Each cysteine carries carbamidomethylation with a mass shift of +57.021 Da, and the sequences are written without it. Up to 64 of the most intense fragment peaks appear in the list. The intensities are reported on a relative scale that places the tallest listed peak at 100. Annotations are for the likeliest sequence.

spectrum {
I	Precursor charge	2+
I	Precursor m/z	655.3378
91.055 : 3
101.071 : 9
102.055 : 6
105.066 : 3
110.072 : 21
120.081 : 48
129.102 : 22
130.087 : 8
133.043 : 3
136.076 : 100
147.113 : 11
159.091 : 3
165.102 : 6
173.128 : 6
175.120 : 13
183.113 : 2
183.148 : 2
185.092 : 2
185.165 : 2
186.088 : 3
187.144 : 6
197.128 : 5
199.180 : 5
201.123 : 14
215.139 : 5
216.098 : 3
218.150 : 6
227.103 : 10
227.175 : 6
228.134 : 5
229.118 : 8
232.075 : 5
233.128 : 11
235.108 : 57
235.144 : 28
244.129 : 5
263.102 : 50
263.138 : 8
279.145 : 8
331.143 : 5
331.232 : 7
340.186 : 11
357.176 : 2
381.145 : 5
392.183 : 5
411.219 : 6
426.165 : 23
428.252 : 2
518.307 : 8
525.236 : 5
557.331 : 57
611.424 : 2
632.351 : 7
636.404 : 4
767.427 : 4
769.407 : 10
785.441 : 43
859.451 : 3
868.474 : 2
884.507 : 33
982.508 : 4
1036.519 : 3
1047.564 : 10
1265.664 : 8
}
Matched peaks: 147.113 y1 +K, 218.150 y2 +A, 331.232 y3 +L, 557.331 y5 +PE, 785.441 y7 +EV, 884.507 y8 +V, 1047.564 y9 +Y, 263.102 b2 +DF, 426.165 b3 +Y, 525.236 b4 +V, 129.102 y1-H2O, 130.087 y1-NH3, 201.123 y2-NH3, 767.427 y7-H2O, 235.108 a2, 197.128 int(VP), 227.103 int(PE), 229.118 int(VE), 235.144 int(YV-CO), 263.138 int(YV), 340.186 int(PEL), 392.183 int(YVE), 102.055 imm(E), 120.081 imm(F), 136.076 imm(Y)
Putative peptide: DFYVEVPELAK
Conf.: 0.99
Also possible: none found
Elemental formula: C62H92N12O19
Monoisotopic mass: 1308.6602 Da
Mass error: +0.7 ppm
Bond coverage: 7 of 10
Protein: Probable ATP-dependent RNA helicase DDX46 (NEMVEDRAFT_v1g164776, A7S034)
Protein positions: 99-109
Protein's organism: Nematostella vectensis
Stretches of unproven order: D1-F2, E5-V6, P7-E8

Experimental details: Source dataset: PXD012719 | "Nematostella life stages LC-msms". In terms of species, the sample is from Nematostella vectensis. The sample was digested using trypsin. The peptides were measured on Q Exactive. The software merged each recognised isotope cluster into one peak at charge 1.